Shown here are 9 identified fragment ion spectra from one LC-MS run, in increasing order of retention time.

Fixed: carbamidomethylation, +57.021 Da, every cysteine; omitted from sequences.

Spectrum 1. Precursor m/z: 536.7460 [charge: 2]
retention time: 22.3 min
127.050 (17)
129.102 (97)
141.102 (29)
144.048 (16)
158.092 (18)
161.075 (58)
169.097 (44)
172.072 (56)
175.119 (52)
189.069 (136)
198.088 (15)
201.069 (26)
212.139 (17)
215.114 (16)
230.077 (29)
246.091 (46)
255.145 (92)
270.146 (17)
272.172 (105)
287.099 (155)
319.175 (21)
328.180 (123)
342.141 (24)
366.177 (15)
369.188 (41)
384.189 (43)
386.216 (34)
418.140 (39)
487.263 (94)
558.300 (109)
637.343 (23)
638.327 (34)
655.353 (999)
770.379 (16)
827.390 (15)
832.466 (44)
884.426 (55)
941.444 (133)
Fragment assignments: 175.119: y1 | 272.172: y2 | 386.216: y3 | 487.263: y4 | 558.300: y5 | 655.353: y6 | 328.180: y6^2 | 770.379: y7 | 884.426: y9 | 941.444: y10 | 189.069: b2 | 246.091: b3 | 418.140: b5 | 158.092: y1-17 | 255.145: y2-17 | 369.188: y3-17 | 637.343: y6-18 | 638.327: y6-17 | 319.175: y6-18^2 | 161.075: a2 | 141.102: int. PA-28 | 169.097: int. PA | 172.072: int. GGG | 230.077: int. GGD | 270.146: int. PAT | 287.099: int. GGGD | 384.189: int. PATN
Proposed peptides:
* MGGGDPATNPR 0.99
Formula: C42H69N15O16S

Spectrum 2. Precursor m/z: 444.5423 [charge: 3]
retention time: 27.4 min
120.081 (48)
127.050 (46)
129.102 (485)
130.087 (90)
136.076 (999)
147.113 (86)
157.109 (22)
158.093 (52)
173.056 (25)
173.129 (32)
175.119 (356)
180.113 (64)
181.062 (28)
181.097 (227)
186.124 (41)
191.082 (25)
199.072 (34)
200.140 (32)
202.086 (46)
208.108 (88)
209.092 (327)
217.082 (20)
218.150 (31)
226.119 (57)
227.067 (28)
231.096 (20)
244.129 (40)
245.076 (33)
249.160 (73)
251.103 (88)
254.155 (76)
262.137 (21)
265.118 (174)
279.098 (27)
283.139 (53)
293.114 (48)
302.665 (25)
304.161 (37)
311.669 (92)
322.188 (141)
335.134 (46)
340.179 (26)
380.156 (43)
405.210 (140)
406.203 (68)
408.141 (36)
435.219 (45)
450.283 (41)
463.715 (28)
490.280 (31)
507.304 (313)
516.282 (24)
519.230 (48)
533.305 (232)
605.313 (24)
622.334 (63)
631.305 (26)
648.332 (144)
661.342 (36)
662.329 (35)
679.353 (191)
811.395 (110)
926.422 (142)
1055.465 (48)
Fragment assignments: 175.119: y1 | 304.161: y2 | 405.210: y3 | 533.305: y4 | 648.332: y5 | 811.395: y6 | 926.422: y7 | 463.715: y7^2 | 1055.465: y8 | 157.109: y1-18 | 158.093: y1-17 | 516.282: y4-17 | 631.305: y5-17 | 519.230: y8-18^2 | 249.160: a2 | 217.082: int. ED-28 | 227.067: int. ED-18 | 231.096: int. TE | 244.129: int. DK | 245.076: int. ED | 251.103: int. DY-28 | 265.118: int. YE-28 | 279.098: int. DY | 293.114: int. YE | 408.141: int. YED | 136.076: imm(Y)
Proposed peptides:
* IYEDYDKTER 0.99
Formula: C58H86N14O22

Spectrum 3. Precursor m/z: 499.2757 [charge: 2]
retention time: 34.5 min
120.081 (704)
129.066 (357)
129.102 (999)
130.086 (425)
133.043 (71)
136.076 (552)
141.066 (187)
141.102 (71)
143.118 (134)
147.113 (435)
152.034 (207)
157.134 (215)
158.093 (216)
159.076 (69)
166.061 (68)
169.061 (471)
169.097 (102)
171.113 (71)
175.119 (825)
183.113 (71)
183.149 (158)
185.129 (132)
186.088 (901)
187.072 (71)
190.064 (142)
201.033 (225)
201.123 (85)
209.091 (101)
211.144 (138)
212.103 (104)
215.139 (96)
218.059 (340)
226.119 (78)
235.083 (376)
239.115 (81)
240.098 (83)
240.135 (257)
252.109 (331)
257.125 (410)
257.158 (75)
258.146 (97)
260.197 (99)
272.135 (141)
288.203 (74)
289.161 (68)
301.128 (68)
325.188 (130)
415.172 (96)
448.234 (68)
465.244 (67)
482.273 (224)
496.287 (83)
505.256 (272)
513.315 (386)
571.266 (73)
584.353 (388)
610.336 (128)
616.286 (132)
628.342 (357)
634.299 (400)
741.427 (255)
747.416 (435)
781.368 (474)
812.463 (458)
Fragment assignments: 175.119: y1 | 289.161: y2 | 628.342: y5 | 741.427: y6 | 812.463: y7 | 186.088: b2 | 257.125: b3 | 272.135: y2-17 | 482.273: y4-17 | 610.336: y5-18 | 169.061: b2-17 | 239.115: b3-18 | 240.098: b3-17 | 158.093: a2 | 325.188: int. PLN
Proposed peptides:
* GQAIEPLNR 0.99
Formula: C42H72N14O14

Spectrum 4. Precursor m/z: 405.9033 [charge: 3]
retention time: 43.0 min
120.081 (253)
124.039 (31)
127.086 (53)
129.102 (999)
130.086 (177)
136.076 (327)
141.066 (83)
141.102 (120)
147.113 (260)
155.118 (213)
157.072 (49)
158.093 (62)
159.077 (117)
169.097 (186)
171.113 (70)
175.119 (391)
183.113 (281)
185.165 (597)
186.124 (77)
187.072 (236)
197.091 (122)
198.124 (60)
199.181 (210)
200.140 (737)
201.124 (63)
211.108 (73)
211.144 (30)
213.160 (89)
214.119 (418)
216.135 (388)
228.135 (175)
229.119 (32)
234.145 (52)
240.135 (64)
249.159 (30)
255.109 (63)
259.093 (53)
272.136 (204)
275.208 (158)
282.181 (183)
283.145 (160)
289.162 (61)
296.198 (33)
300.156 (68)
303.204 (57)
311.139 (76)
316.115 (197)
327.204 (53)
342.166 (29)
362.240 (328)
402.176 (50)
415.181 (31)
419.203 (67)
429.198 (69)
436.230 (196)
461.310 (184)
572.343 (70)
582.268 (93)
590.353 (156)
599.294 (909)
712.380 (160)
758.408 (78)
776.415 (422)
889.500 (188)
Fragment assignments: 147.113: y1 | 275.208: y2 | 362.240: y3 | 461.310: y4 | 590.353: y5 | 776.415: y7 | 889.500: y8 | 214.119: b2 | 327.204: b3 | 129.102: y1-18 | 130.086: y1-17 | 572.343: y5-18 | 758.408: y7-18 | 197.091: b2-17 | 186.124: a2 | 300.156: int. LGE | 316.115: int. GEE | 415.181: int. GEEV | 429.198: int. LGEE
Proposed peptides:
* VNILGEEVSKK 0.99
Formula: C53H94N14O18

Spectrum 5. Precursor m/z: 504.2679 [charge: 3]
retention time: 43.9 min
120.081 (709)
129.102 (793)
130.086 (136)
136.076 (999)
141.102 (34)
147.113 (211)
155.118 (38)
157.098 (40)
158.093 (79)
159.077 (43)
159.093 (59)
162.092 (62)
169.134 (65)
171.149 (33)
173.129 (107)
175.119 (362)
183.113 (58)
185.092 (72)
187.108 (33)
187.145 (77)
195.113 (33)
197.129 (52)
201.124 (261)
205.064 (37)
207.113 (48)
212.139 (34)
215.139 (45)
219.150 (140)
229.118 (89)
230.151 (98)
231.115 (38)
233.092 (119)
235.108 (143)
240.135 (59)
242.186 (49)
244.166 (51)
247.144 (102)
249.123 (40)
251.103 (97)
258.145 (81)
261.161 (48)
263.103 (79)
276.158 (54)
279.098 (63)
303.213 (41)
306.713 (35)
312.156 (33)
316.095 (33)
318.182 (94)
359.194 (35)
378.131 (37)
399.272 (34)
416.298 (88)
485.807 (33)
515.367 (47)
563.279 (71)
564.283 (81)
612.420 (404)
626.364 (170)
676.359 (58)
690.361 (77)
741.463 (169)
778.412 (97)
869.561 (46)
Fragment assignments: 175.119: y1 | 303.213: y2 | 416.298: y3 | 515.367: y4 | 612.420: y5 | 306.713: y5^2 | 741.463: y6 | 869.561: y7 | 485.807: y8^2 | 279.098: b2 | 158.093: y1-17 | 399.272: y3-17 | 251.103: a2 | 169.134: int. PV-28 | 197.129: int. PV | 212.139: int. TK-18 | 230.151: int. TK | 235.108: int. DF-28 | 240.135: int. KE-18 | 242.186: int. LK | 258.145: int. KE | 263.103: int. DF | 359.194: int. TKE | 378.131: int. DFD | 120.081: imm(F) | 136.076: imm(Y)
Proposed peptides:
* YDFDTKEPVLKR 0.99
Formula: C69H107N17O21

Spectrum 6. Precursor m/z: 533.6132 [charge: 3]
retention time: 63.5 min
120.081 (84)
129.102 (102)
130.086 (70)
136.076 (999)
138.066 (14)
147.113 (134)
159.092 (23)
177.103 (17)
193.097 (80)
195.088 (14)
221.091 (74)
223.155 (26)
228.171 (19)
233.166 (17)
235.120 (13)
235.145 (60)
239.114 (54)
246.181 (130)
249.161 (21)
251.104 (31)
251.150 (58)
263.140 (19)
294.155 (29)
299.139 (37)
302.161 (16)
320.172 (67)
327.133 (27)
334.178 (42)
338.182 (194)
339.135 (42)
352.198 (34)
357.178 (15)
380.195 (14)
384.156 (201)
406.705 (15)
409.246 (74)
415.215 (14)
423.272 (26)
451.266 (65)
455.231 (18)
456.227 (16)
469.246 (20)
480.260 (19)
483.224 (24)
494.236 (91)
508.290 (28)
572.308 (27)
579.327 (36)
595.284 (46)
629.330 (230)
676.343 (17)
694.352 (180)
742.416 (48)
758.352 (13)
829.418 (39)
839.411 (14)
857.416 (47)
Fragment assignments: 147.113: y1 | 246.181: y2 | 409.246: y3 | 572.308: y4 | 629.330: y5 | 742.416: y6 | 338.182: b3 | 451.266: b4 | 508.290: b5 | 579.327: b6 | 694.352: b7 | 857.416: b8 | 129.102: y1-18 | 130.086: y1-17 | 228.171: y2-18 | 320.172: b3-18 | 676.343: b7-18 | 839.411: b8-18 | 423.272: a4 | 829.418: a8 | 193.097: int. GY-28 | 221.091: int. GY | 223.155: int. HL-28 | 235.145: int. YV-28 | 239.114: int. TH | 251.150: int. HL | 263.140: int. YV | 299.139: int. YY-28 | 327.133: int. YY | 334.178: int. YLG | 352.198: int. THL | 357.178: int. LGAD | 384.156: int. GYY | 483.224: int. GYYV | 136.076: imm(Y)
Proposed peptides:
* VTHLGADYLGYYVK 0.99
Formula: C76H111N17O21

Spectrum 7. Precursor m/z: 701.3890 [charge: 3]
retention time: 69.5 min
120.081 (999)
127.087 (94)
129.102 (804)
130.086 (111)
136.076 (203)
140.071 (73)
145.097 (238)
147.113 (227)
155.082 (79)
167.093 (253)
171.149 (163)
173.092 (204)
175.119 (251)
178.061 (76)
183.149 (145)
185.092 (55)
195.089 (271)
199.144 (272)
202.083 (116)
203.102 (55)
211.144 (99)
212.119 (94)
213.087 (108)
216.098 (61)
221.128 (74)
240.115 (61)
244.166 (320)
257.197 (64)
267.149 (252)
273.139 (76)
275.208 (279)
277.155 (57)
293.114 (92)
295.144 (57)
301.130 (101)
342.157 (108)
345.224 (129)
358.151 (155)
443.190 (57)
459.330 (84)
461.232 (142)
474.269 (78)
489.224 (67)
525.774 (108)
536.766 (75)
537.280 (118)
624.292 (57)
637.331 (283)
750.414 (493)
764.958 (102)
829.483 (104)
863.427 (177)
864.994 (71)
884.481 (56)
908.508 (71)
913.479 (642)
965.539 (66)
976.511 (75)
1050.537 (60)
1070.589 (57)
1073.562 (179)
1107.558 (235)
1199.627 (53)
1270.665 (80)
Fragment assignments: 147.113: y1 | 275.208: y2 | 459.330: y4 | 764.958: y14^2 | 829.483: y15^2 | 864.994: y16^2 | 908.508: y17^2 | 965.539: y18^2 | 173.092: b2 | 129.102: y1-18 | 130.086: y1-17 | 257.197: y2-18 | 155.082: b2-18 | 145.097: a2
Proposed peptides:
* ATNSAESVSIRDALIDAIKK 0.90
Formula: C89H156N26O32

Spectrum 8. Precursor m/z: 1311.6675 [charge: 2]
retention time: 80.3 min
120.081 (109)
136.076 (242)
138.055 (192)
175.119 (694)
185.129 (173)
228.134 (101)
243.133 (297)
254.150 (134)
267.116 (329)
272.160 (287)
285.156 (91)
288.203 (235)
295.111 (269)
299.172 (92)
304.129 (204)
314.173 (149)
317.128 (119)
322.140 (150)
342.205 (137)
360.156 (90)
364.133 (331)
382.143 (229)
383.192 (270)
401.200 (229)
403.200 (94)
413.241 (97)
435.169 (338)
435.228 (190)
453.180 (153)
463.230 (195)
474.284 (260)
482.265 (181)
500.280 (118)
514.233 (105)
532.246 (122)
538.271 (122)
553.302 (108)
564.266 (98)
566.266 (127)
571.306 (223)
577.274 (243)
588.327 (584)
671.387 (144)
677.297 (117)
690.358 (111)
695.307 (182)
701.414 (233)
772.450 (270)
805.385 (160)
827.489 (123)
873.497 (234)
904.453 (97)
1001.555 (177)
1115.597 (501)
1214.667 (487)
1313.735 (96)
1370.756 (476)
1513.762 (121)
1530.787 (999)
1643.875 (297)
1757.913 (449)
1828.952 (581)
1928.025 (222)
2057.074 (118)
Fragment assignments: 175.119: y1 | 288.203: y2 | 474.284: y3 | 588.327: y4 | 701.414: y5 | 772.450: y6 | 873.497: y7 | 1001.555: y8 | 1115.597: y9 | 1214.667: y10 | 1313.735: y11 | 1370.756: y12 | 1530.787: y13 | 1643.875: y14 | 1757.913: y15 | 1828.952: y16 | 1928.025: y17 | 2057.074: y18 | 295.111: b2 | 382.143: b3 | 453.180: b4 | 566.266: b5 | 695.307: b6 | 571.306: y4-17 | 1513.762: y13-17 | 364.133: b3-18 | 435.169: b4-18 | 677.297: b6-18 | 267.116: a2 | 538.271: a5 | 185.129: int. AL | 228.134: int. NI | 243.133: int. LE | 254.150: int. SAL-18 | 272.160: int. SAL | 285.156: int. VAN | 299.172: int. ANI | 304.129: int. YSA-18 | 314.173: int. ALE | 317.128: int. CGV | 322.140: int. YSA | 342.205: int. LEV | 413.241: int. ALEV | 136.076: imm(Y)
Proposed peptides:
* MYSALEVANICGVVNQTAINWIR 0.99
Formula: C115H184N32O34S2

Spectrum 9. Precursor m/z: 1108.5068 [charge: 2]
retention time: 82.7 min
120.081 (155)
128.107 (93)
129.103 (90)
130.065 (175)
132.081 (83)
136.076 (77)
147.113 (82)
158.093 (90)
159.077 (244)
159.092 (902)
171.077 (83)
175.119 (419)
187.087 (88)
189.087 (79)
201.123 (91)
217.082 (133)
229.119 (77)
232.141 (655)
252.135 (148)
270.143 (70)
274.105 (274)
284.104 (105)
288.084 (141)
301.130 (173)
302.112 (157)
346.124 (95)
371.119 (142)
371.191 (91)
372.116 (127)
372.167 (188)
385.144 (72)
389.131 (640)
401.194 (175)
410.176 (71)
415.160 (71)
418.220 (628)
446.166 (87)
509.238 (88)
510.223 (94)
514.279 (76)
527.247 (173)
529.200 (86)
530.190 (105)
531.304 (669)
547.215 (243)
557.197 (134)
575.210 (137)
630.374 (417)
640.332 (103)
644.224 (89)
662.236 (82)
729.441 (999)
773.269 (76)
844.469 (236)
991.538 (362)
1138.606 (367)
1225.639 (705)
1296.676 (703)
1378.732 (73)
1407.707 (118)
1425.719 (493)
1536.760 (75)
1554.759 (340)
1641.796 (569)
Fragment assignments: 175.119: y1 | 232.141: y2 | 418.220: y3 | 531.304: y4 | 630.374: y5 | 729.441: y6 | 844.469: y7 | 991.538: y8 | 1138.606: y9 | 1225.639: y10 | 1296.676: y11 | 1425.719: y12 | 1554.759: y13 | 1641.796: y14 | 159.077: b2 | 274.105: b3 | 389.131: b4 | 575.210: b5 | 662.236: b6 | 158.093: y1-17 | 401.194: y3-17 | 514.279: y4-17 | 640.332: y11-17^2 | 1407.707: y12-18 | 1536.760: y13-18 | 371.119: b4-18 | 557.197: b5-18 | 773.269: b7-18 | 547.215: a5 | 189.087: int. SE-28 | 217.082: int. SE | 288.084: int. GDD | 302.112: int. DW | 346.124: int. SEE | 509.238: int. FFDV | 120.081: imm(F) | 159.092: imm(W)
Proposed peptides:
* TGDDWSEEASFFDVVLWGR 0.99
Formula: C101H138N24O33

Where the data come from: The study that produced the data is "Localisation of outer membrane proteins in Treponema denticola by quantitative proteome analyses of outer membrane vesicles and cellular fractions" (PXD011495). Organism of origin: Treponema denticola ATCC 35405. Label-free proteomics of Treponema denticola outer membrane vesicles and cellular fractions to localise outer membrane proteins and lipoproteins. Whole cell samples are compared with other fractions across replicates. The sample: strain: ATCC 35405. Proteins were cut into peptides with trypsin. Mass spectrometer: Q Exactive. Fragmentation method: HCD.